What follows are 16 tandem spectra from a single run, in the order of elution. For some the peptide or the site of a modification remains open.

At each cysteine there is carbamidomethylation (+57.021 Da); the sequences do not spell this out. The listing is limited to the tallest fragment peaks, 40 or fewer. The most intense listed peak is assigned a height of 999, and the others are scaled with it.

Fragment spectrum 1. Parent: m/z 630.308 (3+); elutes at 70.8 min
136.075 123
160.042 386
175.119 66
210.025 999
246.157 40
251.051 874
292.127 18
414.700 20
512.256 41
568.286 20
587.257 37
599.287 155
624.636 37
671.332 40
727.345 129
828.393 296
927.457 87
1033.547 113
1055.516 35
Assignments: y1 +R (175.12) | y2 +A (246.16) | y4 +HE (512.26) | y5 +S (599.29) | y6 +Q (727.35) | y7 +T (828.39) | y7^2+ (414.70) | y8 +V (927.46) | y9 +Q (1055.52) | y14^3+ (568.29) | b6 (671.33) | precursor-NH3^3+ (624.64) | immonium Y (136.08)
Sequence: GEKNELYQVTQSHEAR 0.99
Theoretical neutral mass: 1887.9075 Da
Backbone bonds with an ion: 10 of 15
Protein's organism: Pseudomonas putida
Residues the ladder does not order: G1-E2, K3-L6, H13-E14

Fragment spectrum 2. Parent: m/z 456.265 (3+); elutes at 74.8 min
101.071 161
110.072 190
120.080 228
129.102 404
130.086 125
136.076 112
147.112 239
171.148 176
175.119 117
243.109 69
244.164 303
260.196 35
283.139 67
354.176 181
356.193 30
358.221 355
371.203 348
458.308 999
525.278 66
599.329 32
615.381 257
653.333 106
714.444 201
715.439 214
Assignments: y1 +K (147.11) | y2 +L (260.20) | y5 +NQL (615.38) | y6 +V (714.44) | b4 (371.20) | b6 +PG (525.28) | b7 +Q (653.33) | y1-H2O (129.10) | y1-NH3 (130.09) | b3-H2O^2+ (120.08) | b4-NH3 (354.18) | int(ANP) (283.14) | int(NQL) (356.19) | immonium Q (101.07)
Sequence: GKANPGQVNQLLK 0.99
Theoretical neutral mass: 1365.7728 Da
Backbone bonds with an ion: 6 of 12
Protein's organism: Pseudomonas putida
Residues the ladder does not order: G1-N4, P5-G6, N9-L11

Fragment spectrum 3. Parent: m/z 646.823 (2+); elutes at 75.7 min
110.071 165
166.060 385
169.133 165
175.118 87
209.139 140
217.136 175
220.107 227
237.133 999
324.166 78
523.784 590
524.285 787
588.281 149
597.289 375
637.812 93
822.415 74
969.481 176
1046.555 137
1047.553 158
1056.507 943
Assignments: y1 +R (175.12) | y7 (822.42) | y8 +F (969.48) | y9 +S (1056.51) | y10^2+ +H (597.29) | b2 +VH (237.13) | b3 +S (324.17) | y10-H2O^2+ (588.28) | a2 (209.14) | precursor-H2O^2+ (637.81) | immonium H (110.07)
Sequence: VHSFCVTSTVR 0.99
Theoretical neutral mass: 1291.6343 Da
Backbone bonds with an ion: 5 of 10
Protein's organism: Pseudomonas putida
Residues the ladder does not order: C5-V10

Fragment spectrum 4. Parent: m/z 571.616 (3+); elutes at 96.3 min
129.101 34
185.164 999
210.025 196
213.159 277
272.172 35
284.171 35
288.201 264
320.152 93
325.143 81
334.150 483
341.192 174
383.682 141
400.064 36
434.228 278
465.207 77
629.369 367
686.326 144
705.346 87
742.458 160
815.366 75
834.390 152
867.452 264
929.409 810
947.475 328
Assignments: y2 +LR (288.20) | y6 (705.35) | y7 +E (834.39) | y8 +L (947.48) | b6^2+ (334.15) | b7^2+ +V (383.68) | b6-H2O^2+ (325.14)
Sequence: HSFASHVLESSQDLR 0.90
Theoretical neutral mass: 1711.8278 Da
Backbone bonds with an ion: 5 of 14
Protein's organism: Pseudomonas putida
Residues the ladder does not order: H1-H6, S10-D13, L14-R15

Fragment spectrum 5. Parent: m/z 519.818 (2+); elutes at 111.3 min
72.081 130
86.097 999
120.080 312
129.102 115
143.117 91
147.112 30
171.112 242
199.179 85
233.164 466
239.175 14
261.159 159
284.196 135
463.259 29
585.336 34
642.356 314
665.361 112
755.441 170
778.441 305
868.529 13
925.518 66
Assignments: y1 +K (147.11) | y6 (585.34) | y7 +G (642.36) | y8 +I (755.44) | y9 +I (868.53) | b2 +VA (171.11) | b3 +I (284.20) | y1-H2O (129.10) | a2 (143.12) | immonium V (72.08) | immonium L/I (86.10)
Sequence: VAIIGPNGIGK 0.99
Theoretical neutral mass: 1037.6233 Da
Backbone bonds with an ion: 5 of 10
Protein's organism: Pseudomonas putida
Residues the ladder does not order: V1-A2, P6-G10

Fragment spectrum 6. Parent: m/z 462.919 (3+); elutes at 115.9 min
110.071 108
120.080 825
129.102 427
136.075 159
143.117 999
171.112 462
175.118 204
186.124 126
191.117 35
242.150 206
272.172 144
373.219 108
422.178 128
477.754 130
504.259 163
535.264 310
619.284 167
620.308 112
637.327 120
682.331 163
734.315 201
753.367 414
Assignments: y1 +R (175.12) | y2 +P (272.17) | y3 +T (373.22) | y4 +M (504.26) | y5 +D (619.28) | y6 +D (734.32) | y11^2+ (637.33) | b2 +LG (171.11) | a2 (143.12) | int(GK) (186.12) | int(LQ) (242.15)
Sequence: LGKLQLDDMTPR 0.99
Theoretical neutral mass: 1385.7337 Da
Backbone bonds with an ion: 8 of 11
Protein's organism: Pseudomonas putida
Residues the ladder does not order: K3-L6

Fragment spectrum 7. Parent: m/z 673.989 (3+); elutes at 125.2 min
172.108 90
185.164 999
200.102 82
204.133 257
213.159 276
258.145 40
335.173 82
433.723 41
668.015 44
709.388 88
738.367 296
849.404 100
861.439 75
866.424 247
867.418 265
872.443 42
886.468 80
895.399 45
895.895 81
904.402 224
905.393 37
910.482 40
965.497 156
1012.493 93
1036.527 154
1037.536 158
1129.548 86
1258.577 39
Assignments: y2 +GK (204.13) | y6 (709.39) | y7 +Y (872.44) | y9 +EQ (1129.55) | y15^2+ (904.40) | b2 +LV (213.16) | y15-H2O^2+ (895.40) | y15-NH3^2+ (895.90) | a2 (185.16) | int(KE) (258.15)
Sequence: LVEDGTFEEQYTFKEGK 0.90
Theoretical neutral mass: 2018.9473 Da
Backbone bonds with an ion: 5 of 16
Protein's organism: Pseudomonas putida
Residues the ladder does not order: L1-V2, E3-E8, E9-Q10, T12-E15, G16-K17

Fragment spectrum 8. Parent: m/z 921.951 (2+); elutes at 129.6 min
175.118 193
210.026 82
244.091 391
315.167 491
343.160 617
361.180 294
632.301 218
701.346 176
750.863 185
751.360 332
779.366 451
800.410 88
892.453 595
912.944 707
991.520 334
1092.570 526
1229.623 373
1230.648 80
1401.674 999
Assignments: y1 +R (175.12) | y3 +GE (361.18) | y6 +AAE (632.30) | y7 +F (779.37) | y8 +L (892.45) | y9 +V (991.52) | y10 +T (1092.57) | y11 +H (1229.62) | y13 +GD (1401.67) | y13^2+ (701.35) | y14^2+ +V (750.86) | y15^2+ +V (800.41) | b3 +AGD (244.09) | b4 +V (343.16) | a4 (315.17) | precursor-H2O^2+ (912.94) | y14^2+ M+1 (751.36)
Sequence: AGDVVGDHTVLFAAEGER 0.99
Theoretical neutral mass: 1841.8908 Da
Backbone bonds with an ion: 11 of 17
Protein's organism: Pseudomonas putida
Residues the ladder does not order: A1-D3, G6-D7, A13-E15, G16-E17

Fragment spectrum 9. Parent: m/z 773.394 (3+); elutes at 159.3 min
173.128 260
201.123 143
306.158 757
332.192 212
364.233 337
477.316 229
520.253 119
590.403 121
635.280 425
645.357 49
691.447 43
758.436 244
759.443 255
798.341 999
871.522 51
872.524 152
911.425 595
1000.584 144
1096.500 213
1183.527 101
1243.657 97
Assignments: y2 +MR (306.16) | y4 +VD (520.25) | y5 +D (635.28) | y6 +Y (798.34) | y7 +L (911.43) | y9 +GQ (1096.50) | y10 +S (1183.53) | b3 +IIH (364.23) | b4 +L (477.32) | b5 +L (590.40) | b6 +T (691.45)
Sequence: IIHLLTTQTNSGQLYDVDMR 0.99
Theoretical neutral mass: 2317.1736 Da
Backbone bonds with an ion: 11 of 19
Protein's organism: Pseudomonas putida
Residues the ladder does not order: I1-H3, T7-N10, G12-Q13, V17-D18, M19-R20

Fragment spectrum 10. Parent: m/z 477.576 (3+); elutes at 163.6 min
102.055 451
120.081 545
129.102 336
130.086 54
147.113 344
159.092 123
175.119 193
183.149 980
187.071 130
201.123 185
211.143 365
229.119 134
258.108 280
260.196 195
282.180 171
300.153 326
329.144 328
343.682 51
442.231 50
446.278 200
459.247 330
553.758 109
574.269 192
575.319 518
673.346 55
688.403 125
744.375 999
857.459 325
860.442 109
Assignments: y1 +K (147.11) | y2 +L (260.20) | y3 +W (446.28) | y4 +E (575.32) | y5 +I (688.40) | y7 +GD (860.44) | b2 +ID (229.12) | b3 +A (300.15) | b5 +AA (442.23) | y1-H2O (129.10) | y1-NH3 (130.09) | a2 (201.12) | int(DAA) (258.11) | int(DAAA) (329.14) | immonium E (102.06) | immonium W (159.09)
Sequence: IDAAAEGDIEWLK 0.99
Theoretical neutral mass: 1429.7089 Da
Backbone bonds with an ion: 9 of 12
Protein's organism: Pseudomonas putida
Residues the ladder does not order: I1-D2, G7-D8

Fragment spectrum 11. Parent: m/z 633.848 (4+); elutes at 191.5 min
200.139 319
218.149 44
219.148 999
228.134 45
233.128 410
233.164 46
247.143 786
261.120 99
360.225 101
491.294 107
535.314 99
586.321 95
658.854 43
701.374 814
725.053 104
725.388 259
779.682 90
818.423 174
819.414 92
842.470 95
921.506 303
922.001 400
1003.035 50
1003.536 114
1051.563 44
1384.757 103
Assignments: y2 +AK (218.15) | y13 (1384.76) | y16^2+ +NGK (842.47) | y18^2+ +SA (921.51) | y19^2+ +Y (1003.04) | y20^2+ +P (1051.56) | y20^3+ (701.37) | y21^3+ +A (725.05) | b2 +VF (247.14) | b3 +L (360.23) | y2-H2O (200.14) | a2 (219.15) | int(VQ) (228.13) | int(PY-CO) (233.13) | int(PY) (261.12) | y21^3+ M+1 (725.39) | y18^2+ M+1 (922.00) | y19^2+ M+1 (1003.54)
Sequence: VFLAPYSANGKPLHVQGFLGAFAK 0.90
Theoretical neutral mass: 2531.3689 Da
Backbone bonds with an ion: 8 of 23
Protein's organism: Pseudomonas putida
Residues the ladder does not order: V1-F2, S7-A8, N9-K11, P12-F22, A23-K24

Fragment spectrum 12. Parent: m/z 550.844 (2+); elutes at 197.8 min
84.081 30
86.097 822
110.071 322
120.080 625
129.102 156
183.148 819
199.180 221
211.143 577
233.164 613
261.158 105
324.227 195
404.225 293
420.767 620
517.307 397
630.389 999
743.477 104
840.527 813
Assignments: y4 (404.23) | y5 +L (517.31) | y6 +L (630.39) | y7 +I (743.48) | y8 +P (840.53) | y8^2+ (420.77) | b2 +FL (261.16) | a2 (233.16) | int(LP-CO) (183.15) | int(LP) (211.14) | int(LPI) (324.23) | immonium L/I (86.10) | immonium F (120.08)
Sequence: FLPILLAASR 0.99
Theoretical neutral mass: 1099.6754 Da
Backbone bonds with an ion: 5 of 9
Residues the ladder does not order: F1-L2, A7-R10

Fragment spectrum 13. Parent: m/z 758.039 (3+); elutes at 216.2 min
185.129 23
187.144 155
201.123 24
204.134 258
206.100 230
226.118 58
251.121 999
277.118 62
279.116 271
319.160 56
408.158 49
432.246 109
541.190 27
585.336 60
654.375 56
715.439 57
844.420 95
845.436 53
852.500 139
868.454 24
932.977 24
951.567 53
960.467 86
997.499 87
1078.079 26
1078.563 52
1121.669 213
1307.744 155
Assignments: y2 +GK (204.13) | y3 +D (319.16) | y4 +L (432.25) | y7 +ALV (715.44) | y8 +H (852.50) | y9 +V (951.57) | y11 +GL (1121.67) | y12 +W (1307.74) | y12^2+ (654.38) | y16^2+ (868.45) | y17^2+ +E (932.98) | y18^2+ +E (997.50) | b2 +MF (279.12) | b3 +E (408.16) | a2 (251.12) | int(AL) (185.13) | int(FE) (277.12)
Sequence: MFEEDNAQWGLVHALVLDGK 0.99
Theoretical neutral mass: 2271.0994 Da
Backbone bonds with an ion: 11 of 19
Protein's organism: Pseudomonas putida
Residues the ladder does not order: M1-F2, D5-Q8, G10-L11, A14-V16, G19-K20

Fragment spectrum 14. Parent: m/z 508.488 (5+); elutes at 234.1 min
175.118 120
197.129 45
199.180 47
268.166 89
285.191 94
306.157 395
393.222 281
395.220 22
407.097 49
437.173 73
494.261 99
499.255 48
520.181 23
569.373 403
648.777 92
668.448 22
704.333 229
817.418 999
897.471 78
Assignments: y1 +R (175.12) | y5 (569.37) | y5^2+ (285.19) | y6 +V (668.45) | b4 (520.18)
Sequence: CDMIAEGIIGAVKEVGVKVPVVVR 0.60 / something else 0.40

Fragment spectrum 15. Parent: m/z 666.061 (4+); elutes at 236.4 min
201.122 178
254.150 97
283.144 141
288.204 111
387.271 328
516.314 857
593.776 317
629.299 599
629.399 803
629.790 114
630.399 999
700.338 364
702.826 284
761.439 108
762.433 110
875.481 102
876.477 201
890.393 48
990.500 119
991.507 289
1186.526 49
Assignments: y5 (629.30) | y6 +A (700.34) | y12^2+ (593.78) | y14^2+ +FA (702.83) | a2 (283.14)
Sequence: YFFDASDVAQLFAGGGTDVASETRH 0.60 / something else 0.40

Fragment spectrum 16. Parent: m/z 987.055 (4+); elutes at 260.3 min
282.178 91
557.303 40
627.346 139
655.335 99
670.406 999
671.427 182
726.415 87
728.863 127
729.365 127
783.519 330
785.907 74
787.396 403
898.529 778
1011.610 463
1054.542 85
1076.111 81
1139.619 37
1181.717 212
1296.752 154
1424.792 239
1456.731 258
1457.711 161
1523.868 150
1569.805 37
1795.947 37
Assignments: y7 (783.52) | y8 +D (898.53) | y9 +L (1011.61) | y11 +GL (1181.72) | y12 +D (1296.75) | y13 +Q (1424.79) | y14 +V (1523.87) | b3 +LAP (282.18) | b6 +FGA (557.30) | b8 +TE (787.40) | b11 +PGI (1054.54) | b15 (1456.73) | b16 +L (1569.81) | b18 +LL (1795.95) | int(PLAMTL) (627.35)
Sequence: LAPFGATEPGISSVELLLPLAMTLVQDGLLDLPTLLAR 0.90
Theoretical neutral mass: 3944.1948 Da
Backbone bonds with an ion: 14 of 37
Residues the ladder does not order: L1-P3, F4-A6, T7-E8, P9-I11, S12-E15, P19-L24, G28-L29, L32-R38

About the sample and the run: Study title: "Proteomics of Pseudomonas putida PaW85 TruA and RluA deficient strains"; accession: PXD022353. Sample: Pseudomonas putida KT2440. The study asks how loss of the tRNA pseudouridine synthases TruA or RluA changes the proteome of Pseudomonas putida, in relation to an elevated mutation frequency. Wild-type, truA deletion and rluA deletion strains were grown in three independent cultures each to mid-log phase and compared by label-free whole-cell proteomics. Recorded for this sample: strain: PaW85 (KT2440 isogenic); material: whole cells; genotype: rluA deletion; medium: M9 glucose + casamino acids; time: mid-log phase. Enzyme used for proteolysis: trypsin. Instrument = LTQ Orbitrap XL.